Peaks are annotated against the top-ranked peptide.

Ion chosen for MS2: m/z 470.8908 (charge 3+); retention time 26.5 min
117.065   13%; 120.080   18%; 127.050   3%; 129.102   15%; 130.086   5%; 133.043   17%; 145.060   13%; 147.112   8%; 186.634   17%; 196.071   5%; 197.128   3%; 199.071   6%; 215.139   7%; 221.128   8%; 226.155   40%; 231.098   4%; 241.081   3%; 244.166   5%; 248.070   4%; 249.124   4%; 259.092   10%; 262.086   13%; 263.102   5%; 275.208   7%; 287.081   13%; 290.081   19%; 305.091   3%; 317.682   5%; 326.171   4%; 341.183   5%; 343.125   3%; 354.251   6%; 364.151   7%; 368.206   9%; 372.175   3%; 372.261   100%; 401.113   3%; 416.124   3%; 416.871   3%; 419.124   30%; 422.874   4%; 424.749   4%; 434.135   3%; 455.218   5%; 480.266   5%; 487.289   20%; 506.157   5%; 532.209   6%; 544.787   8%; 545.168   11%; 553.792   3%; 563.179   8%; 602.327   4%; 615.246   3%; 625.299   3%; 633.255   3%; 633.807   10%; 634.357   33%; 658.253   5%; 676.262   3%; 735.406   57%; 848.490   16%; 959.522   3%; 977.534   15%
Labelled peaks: 147.112 is y1 +K | 275.208 is y2 +K | 372.261 is y3 +P | 186.634 is y3++ | 487.289 is y4 +D | 634.357 is y5 +F | 317.682 is y5++ | 735.406 is y6 +T | 368.206 is y6++ | 848.490 is y7 +I | 424.749 is y7++ | 977.534 is y8 +E | 553.792 is y9++ +E | 633.807 is y10++ +C[Carbamidomethyl] | 422.874 is y10+++ | 145.060 is b2 +GS | 305.091 is b3 +C[Carbamidomethyl] | 434.135 is b4 +E | 563.179 is b5 +E | 676.262 is b6 +I | 129.102 is y1-H2O | 130.086 is y1-NH3 | 354.251 is y3-H2O | 959.522 is y8-H2O | 480.266 is y8-H2O++ | 544.787 is y9-H2O++ | 625.299 is y10-NH3++ | 127.050 is b2-H2O | 287.081 is b3-H2O | 416.124 is b4-H2O | 545.168 is b5-H2O | 658.253 is b6-H2O | 117.065 is a2 | 197.128 is IT-H2O internal | 215.139 is IT internal | 221.128 is TF-CO internal | 226.155 is PK internal | 231.098 is EE-CO internal | 241.081 is EE-H2O internal | 248.070 is SC[Carbamidomethyl] internal | 249.124 is TF internal | 259.092 is EE internal | 262.086 is C[Carbamidomethyl]E-CO internal | 263.102 is FD internal | 290.081 is C[Carbamidomethyl]E internal | 341.183 is DPK internal | 364.151 is TFD internal | 372.175 is EEI internal | 401.113 is C[Carbamidomethyl]EE-H2O internal | 419.124 is C[Carbamidomethyl]EE internal | 506.157 is SC[Carbamidomethyl]EE internal | 532.209 is C[Carbamidomethyl]EEI internal | 120.080 is immonium F | 133.043 is immonium C(cam)
Putative IDs: {"GSC[Carbamidomethyl]EEITFDPKK": 0.99}
PTMs: carbamidomethylation on C3
Chemical formula: C60H95N15O22S
Measured neutral mass: 1409.651 Da

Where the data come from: The material is from Lepeophtheirus salmonis. The sample: material: cement (egg string material); time: adult female; extract: SDS-PAGE gel band at 100 kDa. Peptides were produced with trypsin as the protease. The mass spectrometer used was Orbitrap Eclipse, with HCD as the fragmentation method.